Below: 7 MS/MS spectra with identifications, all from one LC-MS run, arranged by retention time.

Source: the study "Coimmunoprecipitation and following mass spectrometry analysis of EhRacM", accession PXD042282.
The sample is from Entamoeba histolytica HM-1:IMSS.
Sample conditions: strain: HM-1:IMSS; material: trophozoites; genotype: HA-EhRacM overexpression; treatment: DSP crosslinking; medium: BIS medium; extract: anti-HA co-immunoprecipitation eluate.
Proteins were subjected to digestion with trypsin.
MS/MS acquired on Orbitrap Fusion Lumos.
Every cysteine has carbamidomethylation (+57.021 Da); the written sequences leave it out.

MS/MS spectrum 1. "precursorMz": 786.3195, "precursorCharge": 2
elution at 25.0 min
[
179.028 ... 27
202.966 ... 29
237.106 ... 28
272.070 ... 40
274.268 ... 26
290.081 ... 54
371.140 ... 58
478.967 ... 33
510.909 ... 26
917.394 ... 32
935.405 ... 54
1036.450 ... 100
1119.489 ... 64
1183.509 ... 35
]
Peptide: ECVM[+15.9949]TSNTEEEAR (fairly confident)
Mods: oxidation on M4
Mass error: +0.3 ppm
Organism: Entamoeba histolytica
Fragment ions:
[
179.028 ... 27 "unassigned"
202.966 ... 29 "unassigned"
237.106 ... 28 "unassigned"
272.070 ... 40 "b2-H2O"
274.268 ... 26 "unassigned"
290.081 ... 54 "b2"
371.140 ... 58 "b3-H2O"
478.967 ... 33 "unassigned"
510.909 ... 26 "unassigned"
917.394 ... 32 "y8-H2O"
935.405 ... 54 "y8"
1036.450 ... 100 "y9"
1119.489 ... 64 "y10-CH4SO"
1183.509 ... 35 "y10"
]

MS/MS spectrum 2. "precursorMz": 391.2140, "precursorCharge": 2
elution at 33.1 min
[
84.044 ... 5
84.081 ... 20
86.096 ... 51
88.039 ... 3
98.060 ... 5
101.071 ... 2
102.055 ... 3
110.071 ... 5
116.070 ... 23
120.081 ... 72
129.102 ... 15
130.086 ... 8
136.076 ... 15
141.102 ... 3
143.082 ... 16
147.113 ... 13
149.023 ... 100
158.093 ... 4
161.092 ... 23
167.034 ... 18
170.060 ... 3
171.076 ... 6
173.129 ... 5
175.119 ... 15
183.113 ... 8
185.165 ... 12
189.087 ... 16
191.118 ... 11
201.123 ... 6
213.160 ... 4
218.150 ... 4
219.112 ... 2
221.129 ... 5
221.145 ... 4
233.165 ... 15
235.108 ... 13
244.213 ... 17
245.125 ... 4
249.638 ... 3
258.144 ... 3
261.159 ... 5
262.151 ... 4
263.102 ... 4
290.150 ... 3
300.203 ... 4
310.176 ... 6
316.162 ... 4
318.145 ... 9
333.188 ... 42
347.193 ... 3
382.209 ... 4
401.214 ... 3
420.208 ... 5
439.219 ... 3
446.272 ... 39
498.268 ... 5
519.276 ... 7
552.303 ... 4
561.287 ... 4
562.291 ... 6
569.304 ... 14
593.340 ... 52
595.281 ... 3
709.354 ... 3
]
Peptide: STFIASR (confident)
Mods: none
Mass error: +0.6 ppm
Organism: Entamoeba histolytica
Fragment ions:
[
84.044 ... 5 "unassigned"
84.081 ... 20 "unassigned"
86.096 ... 51 "imm L/I"
88.039 ... 3 "unassigned"
98.060 ... 5 "unassigned"
101.071 ... 2 "unassigned"
102.055 ... 3 "unassigned"
110.071 ... 5 "unassigned"
116.070 ... 23 "unassigned"
120.081 ... 72 "imm F"
129.102 ... 15 "unassigned"
130.086 ... 8 "unassigned"
136.076 ... 15 "unassigned"
141.102 ... 3 "unassigned"
143.082 ... 16 "unassigned"
147.113 ... 13 "unassigned"
149.023 ... 100 "unassigned"
158.093 ... 4 "y1-NH3"
161.092 ... 23 "a2"
167.034 ... 18 "unassigned"
170.060 ... 3 "unassigned"
171.076 ... 6 "b2-H2O"
173.129 ... 5 "unassigned"
175.119 ... 15 "y1"
183.113 ... 8 "unassigned"
185.165 ... 12 "unassigned"
189.087 ... 16 "b2"
191.118 ... 11 "unassigned"
201.123 ... 6 "unassigned"
213.160 ... 4 "unassigned"
218.150 ... 4 "unassigned"
219.112 ... 2 "unassigned"
221.129 ... 5 "unassigned"
221.145 ... 4 "unassigned"
233.165 ... 15 "internal FI-CO"
235.108 ... 13 "unassigned"
244.213 ... 17 "unassigned"
245.125 ... 4 "y2-NH3"
249.638 ... 3 "unassigned"
258.144 ... 3 "unassigned"
261.159 ... 5 "internal FI"
262.151 ... 4 "y2"
263.102 ... 4 "unassigned"
290.150 ... 3 "unassigned"
300.203 ... 4 "unassigned"
310.176 ... 6 "unassigned"
316.162 ... 4 "y3-NH3"
318.145 ... 9 "b3-H2O"
333.188 ... 42 "y3"
347.193 ... 3 "unassigned"
382.209 ... 4 "prec-H2O^2"
401.214 ... 3 "unassigned"
420.208 ... 5 "unassigned"
439.219 ... 3 "unassigned"
446.272 ... 39 "y4"
498.268 ... 5 "unassigned"
519.276 ... 7 "unassigned"
552.303 ... 4 "unassigned"
561.287 ... 4 "unassigned"
562.291 ... 6 "unassigned"
569.304 ... 14 "unassigned"
593.340 ... 52 "y5"
595.281 ... 3 "unassigned"
709.354 ... 3 "unassigned"
]

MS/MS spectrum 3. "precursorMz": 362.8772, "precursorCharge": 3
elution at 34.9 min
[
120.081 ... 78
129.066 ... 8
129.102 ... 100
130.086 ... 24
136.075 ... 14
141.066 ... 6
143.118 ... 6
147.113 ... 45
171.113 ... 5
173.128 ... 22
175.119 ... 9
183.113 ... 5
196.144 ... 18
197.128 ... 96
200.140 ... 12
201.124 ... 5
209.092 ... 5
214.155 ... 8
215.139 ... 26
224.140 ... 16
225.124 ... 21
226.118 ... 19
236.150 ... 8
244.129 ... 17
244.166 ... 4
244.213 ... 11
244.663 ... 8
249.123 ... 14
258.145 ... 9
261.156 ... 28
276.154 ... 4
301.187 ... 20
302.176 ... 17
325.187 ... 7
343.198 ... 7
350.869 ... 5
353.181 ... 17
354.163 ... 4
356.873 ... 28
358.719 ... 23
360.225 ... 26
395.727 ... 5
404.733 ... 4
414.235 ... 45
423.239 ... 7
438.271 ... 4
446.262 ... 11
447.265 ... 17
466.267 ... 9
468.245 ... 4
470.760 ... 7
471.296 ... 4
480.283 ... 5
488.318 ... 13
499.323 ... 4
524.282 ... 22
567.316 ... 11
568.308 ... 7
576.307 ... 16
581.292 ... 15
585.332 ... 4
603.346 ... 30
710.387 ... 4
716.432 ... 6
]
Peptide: QLELDKVNK (confident)
Mods: none
Mass error: +1.6 ppm
Organism: Entamoeba histolytica
Fragment ions:
[
120.081 ... 78 "unassigned"
129.066 ... 8 "unassigned"
129.102 ... 100 "y1-H2O"
130.086 ... 24 "y1-NH3"
136.075 ... 14 "unassigned"
141.066 ... 6 "unassigned"
143.118 ... 6 "unassigned"
147.113 ... 45 "y1"
171.113 ... 5 "unassigned"
173.128 ... 22 "unassigned"
175.119 ... 9 "unassigned"
183.113 ... 5 "unassigned"
196.144 ... 18 "unassigned"
197.128 ... 96 "unassigned"
200.140 ... 12 "unassigned"
201.124 ... 5 "unassigned"
209.092 ... 5 "unassigned"
214.155 ... 8 "a2"
215.139 ... 26 "unassigned"
224.140 ... 16 "b2-H2O"
225.124 ... 21 "b2-NH3"
226.118 ... 19 "unassigned"
236.150 ... 8 "y4-NH3^2"
244.129 ... 17 "y2-NH3"
244.166 ... 4 "unassigned"
244.213 ... 11 "unassigned"
244.663 ... 8 "y4^2"
249.123 ... 14 "unassigned"
258.145 ... 9 "unassigned"
261.156 ... 28 "y2"
276.154 ... 4 "unassigned"
301.187 ... 20 "unassigned"
302.176 ... 17 "y5^2"
325.187 ... 7 "unassigned"
343.198 ... 7 "a3"
350.869 ... 5 "unassigned"
353.181 ... 17 "b3-H2O"
354.163 ... 4 "b3-NH3"
356.873 ... 28 "prec-H2O^3"
358.719 ... 23 "y6^2"
360.225 ... 26 "y3"
395.727 ... 5 "unassigned"
404.733 ... 4 "b7-H2O^2"
414.235 ... 45 "y7-H2O^2"
423.239 ... 7 "y7^2"
438.271 ... 4 "unassigned"
446.262 ... 11 "unassigned"
447.265 ... 17 "unassigned"
466.267 ... 9 "b4-H2O"
468.245 ... 4 "unassigned"
470.760 ... 7 "b8^2"
471.296 ... 4 "y4-NH3"
480.283 ... 5 "unassigned"
488.318 ... 13 "y4"
499.323 ... 4 "unassigned"
524.282 ... 22 "unassigned"
567.316 ... 11 "unassigned"
568.308 ... 7 "unassigned"
576.307 ... 16 "unassigned"
581.292 ... 15 "b5-H2O"
585.332 ... 4 "y5-H2O"
603.346 ... 30 "y5"
710.387 ... 4 "unassigned"
716.432 ... 6 "y6"
]

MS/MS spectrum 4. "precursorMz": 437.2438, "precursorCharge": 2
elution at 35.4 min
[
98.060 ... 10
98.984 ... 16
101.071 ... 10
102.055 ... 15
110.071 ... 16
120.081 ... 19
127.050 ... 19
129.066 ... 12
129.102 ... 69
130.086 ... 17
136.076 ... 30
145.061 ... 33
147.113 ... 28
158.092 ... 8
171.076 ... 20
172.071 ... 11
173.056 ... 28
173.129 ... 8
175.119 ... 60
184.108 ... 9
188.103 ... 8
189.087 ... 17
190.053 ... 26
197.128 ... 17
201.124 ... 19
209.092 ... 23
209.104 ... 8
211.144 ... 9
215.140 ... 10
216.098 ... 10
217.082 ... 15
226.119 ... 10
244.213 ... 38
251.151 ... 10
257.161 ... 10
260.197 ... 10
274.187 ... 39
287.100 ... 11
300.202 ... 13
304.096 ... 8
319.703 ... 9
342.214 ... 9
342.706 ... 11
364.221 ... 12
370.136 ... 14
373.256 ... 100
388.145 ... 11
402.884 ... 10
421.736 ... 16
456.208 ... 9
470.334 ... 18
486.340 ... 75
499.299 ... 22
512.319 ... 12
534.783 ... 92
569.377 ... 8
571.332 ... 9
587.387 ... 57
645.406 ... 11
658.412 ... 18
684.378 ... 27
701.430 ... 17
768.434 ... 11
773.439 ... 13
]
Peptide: DGNTLVVR (confident)
Mods: none
Mass error: +1.7 ppm
Organism: Entamoeba histolytica
Fragment ions:
[
98.060 ... 10 "unassigned"
98.984 ... 16 "unassigned"
101.071 ... 10 "unassigned"
102.055 ... 15 "unassigned"
110.071 ... 16 "unassigned"
120.081 ... 19 "unassigned"
127.050 ... 19 "unassigned"
129.066 ... 12 "unassigned"
129.102 ... 69 "unassigned"
130.086 ... 17 "unassigned"
136.076 ... 30 "unassigned"
145.061 ... 33 "a2"
147.113 ... 28 "unassigned"
158.092 ... 8 "y1-NH3"
171.076 ... 20 "unassigned"
172.071 ... 11 "unassigned"
173.056 ... 28 "b2"
173.129 ... 8 "unassigned"
175.119 ... 60 "y1"
184.108 ... 9 "unassigned"
188.103 ... 8 "unassigned"
189.087 ... 17 "unassigned"
190.053 ... 26 "unassigned"
197.128 ... 17 "unassigned"
201.124 ... 19 "unassigned"
209.092 ... 23 "unassigned"
209.104 ... 8 "unassigned"
211.144 ... 9 "unassigned"
215.140 ... 10 "unassigned"
216.098 ... 10 "unassigned"
217.082 ... 15 "unassigned"
226.119 ... 10 "unassigned"
244.213 ... 38 "unassigned"
251.151 ... 10 "unassigned"
257.161 ... 10 "y2-NH3"
260.197 ... 10 "unassigned"
274.187 ... 39 "y2"
287.100 ... 11 "b3"
300.202 ... 13 "unassigned"
304.096 ... 8 "unassigned"
319.703 ... 9 "unassigned"
342.214 ... 9 "y6-H2O^2"
342.706 ... 11 "y6-NH3^2"
364.221 ... 12 "unassigned"
370.136 ... 14 "b4-H2O"
373.256 ... 100 "y3"
388.145 ... 11 "b4"
402.884 ... 10 "unassigned"
421.736 ... 16 "unassigned"
456.208 ... 9 "unassigned"
470.334 ... 18 "unassigned"
486.340 ... 75 "y4"
499.299 ... 22 "unassigned"
512.319 ... 12 "unassigned"
534.783 ... 92 "unassigned"
569.377 ... 8 "y5-H2O"
571.332 ... 9 "unassigned"
587.387 ... 57 "y5"
645.406 ... 11 "unassigned"
658.412 ... 18 "unassigned"
684.378 ... 27 "unassigned"
701.430 ... 17 "y6"
768.434 ... 11 "unassigned"
773.439 ... 13 "unassigned"
]

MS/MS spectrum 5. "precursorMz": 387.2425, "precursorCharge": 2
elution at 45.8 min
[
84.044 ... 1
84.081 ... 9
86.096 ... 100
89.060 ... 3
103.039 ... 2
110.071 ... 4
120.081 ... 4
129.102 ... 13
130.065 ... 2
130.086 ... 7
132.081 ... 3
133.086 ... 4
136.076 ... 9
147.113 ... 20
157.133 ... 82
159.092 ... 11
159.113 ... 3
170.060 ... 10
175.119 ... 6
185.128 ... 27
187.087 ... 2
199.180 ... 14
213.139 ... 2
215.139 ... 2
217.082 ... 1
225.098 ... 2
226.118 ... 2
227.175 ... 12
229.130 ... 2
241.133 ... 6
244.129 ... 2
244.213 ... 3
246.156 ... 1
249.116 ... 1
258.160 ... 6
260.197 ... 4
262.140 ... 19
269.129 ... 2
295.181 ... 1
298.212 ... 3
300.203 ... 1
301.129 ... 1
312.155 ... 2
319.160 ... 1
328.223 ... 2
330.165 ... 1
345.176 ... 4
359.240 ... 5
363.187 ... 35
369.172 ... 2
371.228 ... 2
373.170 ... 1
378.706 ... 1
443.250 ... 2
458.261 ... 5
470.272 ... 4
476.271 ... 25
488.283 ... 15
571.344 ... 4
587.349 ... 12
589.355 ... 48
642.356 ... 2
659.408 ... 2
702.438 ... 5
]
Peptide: ALLLTDK (confident)
Mods: none
Mass error: +1.3 ppm
Organism: Entamoeba histolytica
Fragment ions:
[
84.044 ... 1 "unassigned"
84.081 ... 9 "imm K-NH3"
86.096 ... 100 "imm L/I"
89.060 ... 3 "unassigned"
103.039 ... 2 "unassigned"
110.071 ... 4 "unassigned"
120.081 ... 4 "unassigned"
129.102 ... 13 "y1-H2O"
130.065 ... 2 "unassigned"
130.086 ... 7 "y1-NH3"
132.081 ... 3 "unassigned"
133.086 ... 4 "unassigned"
136.076 ... 9 "unassigned"
147.113 ... 20 "y1"
157.133 ... 82 "a2"
159.092 ... 11 "unassigned"
159.113 ... 3 "unassigned"
170.060 ... 10 "unassigned"
175.119 ... 6 "unassigned"
185.128 ... 27 "b2"
187.087 ... 2 "unassigned"
199.180 ... 14 "internal LL-CO"
213.139 ... 2 "unassigned"
215.139 ... 2 "internal LT"
217.082 ... 1 "internal TD"
225.098 ... 2 "unassigned"
226.118 ... 2 "unassigned"
227.175 ... 12 "internal LL"
229.130 ... 2 "unassigned"
241.133 ... 6 "unassigned"
244.129 ... 2 "y2-H2O"
244.213 ... 3 "unassigned"
246.156 ... 1 "unassigned"
249.116 ... 1 "unassigned"
258.160 ... 6 "unassigned"
260.197 ... 4 "unassigned"
262.140 ... 19 "y2"
269.129 ... 2 "unassigned"
295.181 ... 1 "y5^2"
298.212 ... 3 "b3"
300.203 ... 1 "unassigned"
301.129 ... 1 "unassigned"
312.155 ... 2 "internal LTD-H2O"
319.160 ... 1 "unassigned"
328.223 ... 2 "internal LLT"
330.165 ... 1 "internal LTD"
345.176 ... 4 "y3-H2O"
359.240 ... 5 "unassigned"
363.187 ... 35 "y3"
369.172 ... 2 "unassigned"
371.228 ... 2 "unassigned"
373.170 ... 1 "unassigned"
378.706 ... 1 "unassigned"
443.250 ... 2 "internal LLTD"
458.261 ... 5 "y4-H2O"
470.272 ... 4 "unassigned"
476.271 ... 25 "y4"
488.283 ... 15 "unassigned"
571.344 ... 4 "y5-H2O"
587.349 ... 12 "unassigned"
589.355 ... 48 "y5"
642.356 ... 2 "unassigned"
659.408 ... 2 "unassigned"
702.438 ... 5 "y6"
]

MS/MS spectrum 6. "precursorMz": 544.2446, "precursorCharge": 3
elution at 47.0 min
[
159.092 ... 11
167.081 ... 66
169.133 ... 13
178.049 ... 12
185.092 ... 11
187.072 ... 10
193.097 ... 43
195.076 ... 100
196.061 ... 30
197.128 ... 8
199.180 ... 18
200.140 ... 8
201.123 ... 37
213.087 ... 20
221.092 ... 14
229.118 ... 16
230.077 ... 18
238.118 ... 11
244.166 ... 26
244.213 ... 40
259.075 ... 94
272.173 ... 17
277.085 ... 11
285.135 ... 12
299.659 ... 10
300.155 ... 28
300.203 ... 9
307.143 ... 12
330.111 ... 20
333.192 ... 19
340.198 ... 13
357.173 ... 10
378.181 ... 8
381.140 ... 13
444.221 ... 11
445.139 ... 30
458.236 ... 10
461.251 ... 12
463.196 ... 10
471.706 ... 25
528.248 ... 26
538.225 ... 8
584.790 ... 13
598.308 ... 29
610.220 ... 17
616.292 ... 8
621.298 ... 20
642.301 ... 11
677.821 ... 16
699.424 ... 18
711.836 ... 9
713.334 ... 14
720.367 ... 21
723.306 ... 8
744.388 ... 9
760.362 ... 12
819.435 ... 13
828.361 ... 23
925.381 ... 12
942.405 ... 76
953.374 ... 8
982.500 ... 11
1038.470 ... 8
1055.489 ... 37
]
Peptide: EM[+15.9949]ADIINDDHQWK (confident)
Mods: oxidation on M2
Mass error: +1.6 ppm
Organism: Entamoeba histolytica
Fragment ions:
[
159.092 ... 11 "imm W"
167.081 ... 66 "unassigned"
169.133 ... 13 "unassigned"
178.049 ... 12 "unassigned"
185.092 ... 11 "unassigned"
187.072 ... 10 "internal AD"
193.097 ... 43 "unassigned"
195.076 ... 100 "unassigned"
196.061 ... 30 "unassigned"
197.128 ... 8 "unassigned"
199.180 ... 18 "unassigned"
200.140 ... 8 "unassigned"
201.123 ... 37 "internal DI-CO"
213.087 ... 20 "b2-CH4SO"
221.092 ... 14 "unassigned"
229.118 ... 16 "internal DI"
230.077 ... 18 "internal ND"
238.118 ... 11 "unassigned"
244.166 ... 26 "unassigned"
244.213 ... 40 "unassigned"
259.075 ... 94 "b2-H2O"
272.173 ... 17 "unassigned"
277.085 ... 11 "b2"
285.135 ... 12 "unassigned"
299.659 ... 10 "y4^2"
300.155 ... 28 "internal ADI"
300.203 ... 9 "unassigned"
307.143 ... 12 "unassigned"
330.111 ... 20 "b3-H2O"
333.192 ... 19 "y2"
340.198 ... 13 "unassigned"
357.173 ... 10 "y5^2"
378.181 ... 8 "unassigned"
381.140 ... 13 "unassigned"
444.221 ... 11 "y3-NH3"
445.139 ... 30 "b4-H2O"
458.236 ... 10 "unassigned"
461.251 ... 12 "y3"
463.196 ... 10 "y7-NH3^2"
471.706 ... 25 "y7^2"
528.248 ... 26 "y8^2"
538.225 ... 8 "unassigned"
584.790 ... 13 "y9^2"
598.308 ... 29 "y4"
610.220 ... 17 "unassigned"
616.292 ... 8 "unassigned"
621.298 ... 20 "unassigned"
642.301 ... 11 "y10^2"
677.821 ... 16 "y11^2"
699.424 ... 18 "unassigned"
711.836 ... 9 "unassigned"
713.334 ... 14 "y5"
720.367 ... 21 "unassigned"
723.306 ... 8 "unassigned"
744.388 ... 9 "unassigned"
760.362 ... 12 "unassigned"
819.435 ... 13 "unassigned"
828.361 ... 23 "y6"
925.381 ... 12 "y7-NH3"
942.405 ... 76 "y7"
953.374 ... 8 "unassigned"
982.500 ... 11 "unassigned"
1038.470 ... 8 "y8-NH3"
1055.489 ... 37 "y8"
]
Further peaks fit a co-eluting peptide: LPSSEHYVVYGEPR (3+), giving y2 272.173, y4 458.236, y5 621.298, y6 720.367, y7 819.435, y8 982.500

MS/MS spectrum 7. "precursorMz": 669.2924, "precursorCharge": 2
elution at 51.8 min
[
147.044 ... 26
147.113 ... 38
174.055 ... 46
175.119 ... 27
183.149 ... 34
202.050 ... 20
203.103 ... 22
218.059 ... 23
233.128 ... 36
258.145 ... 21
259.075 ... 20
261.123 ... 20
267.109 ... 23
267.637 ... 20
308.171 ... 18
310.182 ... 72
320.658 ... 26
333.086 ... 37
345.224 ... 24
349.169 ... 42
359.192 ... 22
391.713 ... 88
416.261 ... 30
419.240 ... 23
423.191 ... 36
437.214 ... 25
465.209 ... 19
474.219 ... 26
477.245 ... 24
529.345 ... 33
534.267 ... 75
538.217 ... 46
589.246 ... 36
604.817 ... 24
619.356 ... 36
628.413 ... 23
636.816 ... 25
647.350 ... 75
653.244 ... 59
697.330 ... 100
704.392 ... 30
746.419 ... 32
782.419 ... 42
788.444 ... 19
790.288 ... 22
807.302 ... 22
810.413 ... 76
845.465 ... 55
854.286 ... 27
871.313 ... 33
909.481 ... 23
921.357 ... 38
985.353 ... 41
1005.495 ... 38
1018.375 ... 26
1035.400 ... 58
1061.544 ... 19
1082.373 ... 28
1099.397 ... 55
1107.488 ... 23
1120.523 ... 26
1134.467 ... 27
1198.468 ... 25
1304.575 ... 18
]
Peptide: CGDCGCVLAGIR (confident)
Mods: only the fixed ones
Mass error: +1.2 ppm
Fragment ions:
[
147.044 ... 26 "unassigned"
147.113 ... 38 "unassigned"
174.055 ... 46 "unassigned"
175.119 ... 27 "y1"
183.149 ... 34 "unassigned"
202.050 ... 20 "unassigned"
203.103 ... 22 "unassigned"
218.059 ... 23 "b2"
233.128 ... 36 "unassigned"
258.145 ... 21 "unassigned"
259.075 ... 20 "unassigned"
261.123 ... 20 "unassigned"
267.109 ... 23 "unassigned"
267.637 ... 20 "unassigned"
308.171 ... 18 "unassigned"
310.182 ... 72 "unassigned"
320.658 ... 26 "unassigned"
333.086 ... 37 "b3"
345.224 ... 24 "y3"
349.169 ... 42 "unassigned"
359.192 ... 22 "unassigned"
391.713 ... 88 "unassigned"
416.261 ... 30 "y4"
419.240 ... 23 "unassigned"
423.191 ... 36 "unassigned"
437.214 ... 25 "unassigned"
465.209 ... 19 "unassigned"
474.219 ... 26 "unassigned"
477.245 ... 24 "unassigned"
529.345 ... 33 "y5"
534.267 ... 75 "unassigned"
538.217 ... 46 "unassigned"
589.246 ... 36 "unassigned"
604.817 ... 24 "unassigned"
619.356 ... 36 "unassigned"
628.413 ... 23 "y6"
636.816 ... 25 "unassigned"
647.350 ... 75 "unassigned"
653.244 ... 59 "unassigned"
697.330 ... 100 "unassigned"
704.392 ... 30 "unassigned"
746.419 ... 32 "unassigned"
782.419 ... 42 "unassigned"
788.444 ... 19 "y7"
790.288 ... 22 "unassigned"
807.302 ... 22 "unassigned"
810.413 ... 76 "unassigned"
845.465 ... 55 "y8"
854.286 ... 27 "unassigned"
871.313 ... 33 "unassigned"
909.481 ... 23 "unassigned"
921.357 ... 38 "unassigned"
985.353 ... 41 "unassigned"
1005.495 ... 38 "y9"
1018.375 ... 26 "unassigned"
1035.400 ... 58 "unassigned"
1061.544 ... 19 "unassigned"
1082.373 ... 28 "unassigned"
1099.397 ... 55 "unassigned"
1107.488 ... 23 "unassigned"
1120.523 ... 26 "y10"
1134.467 ... 27 "unassigned"
1198.468 ... 25 "unassigned"
1304.575 ... 18 "unassigned"
]